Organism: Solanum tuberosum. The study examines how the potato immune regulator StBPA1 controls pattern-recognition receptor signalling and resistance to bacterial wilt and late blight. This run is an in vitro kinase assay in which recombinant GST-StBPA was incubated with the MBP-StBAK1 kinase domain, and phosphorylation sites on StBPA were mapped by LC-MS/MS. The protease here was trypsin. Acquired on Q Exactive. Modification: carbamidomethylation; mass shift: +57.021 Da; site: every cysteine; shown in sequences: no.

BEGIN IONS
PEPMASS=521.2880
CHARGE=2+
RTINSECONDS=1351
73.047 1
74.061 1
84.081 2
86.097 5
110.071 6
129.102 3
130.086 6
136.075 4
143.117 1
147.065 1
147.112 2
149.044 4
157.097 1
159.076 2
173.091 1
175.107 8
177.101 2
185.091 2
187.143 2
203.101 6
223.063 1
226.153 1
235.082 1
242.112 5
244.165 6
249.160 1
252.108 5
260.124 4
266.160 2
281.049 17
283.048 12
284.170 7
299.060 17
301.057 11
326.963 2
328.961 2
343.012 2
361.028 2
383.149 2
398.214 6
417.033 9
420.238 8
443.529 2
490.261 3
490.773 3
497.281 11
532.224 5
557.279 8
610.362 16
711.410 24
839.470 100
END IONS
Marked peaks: 839.470 is y8; 711.410 is y6; 610.362 is y5; 497.281 is y4; 175.107 is a2; 420.238 is y8^2; 284.170 is y2; 110.071 is imm H; 398.214 is y3; 203.101 is b2; 130.086 is y1-NH3; 242.112 is b3-H2O; 252.108 is NH internal; 86.097 is imm L/I; 260.124 is b3; 129.102 is y1-H2O; 159.076 is TG internal; 84.081 is imm K-NH3; 185.091 is b2-H2O; 266.160 is y2-H2O; 147.112 is y1; 173.091 is AT internal; 74.061 is a1
Proposed peptide: TTGATIVNHK
How sure: almost certain
Alternatives: -
Theoretical neutral mass: 1040.5615 Da; Precursor error: -0.0 ppm; Matched intensity: 65%; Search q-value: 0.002; Observed mass: 1040.561 Da; Specificity: one end was not made by the enzyme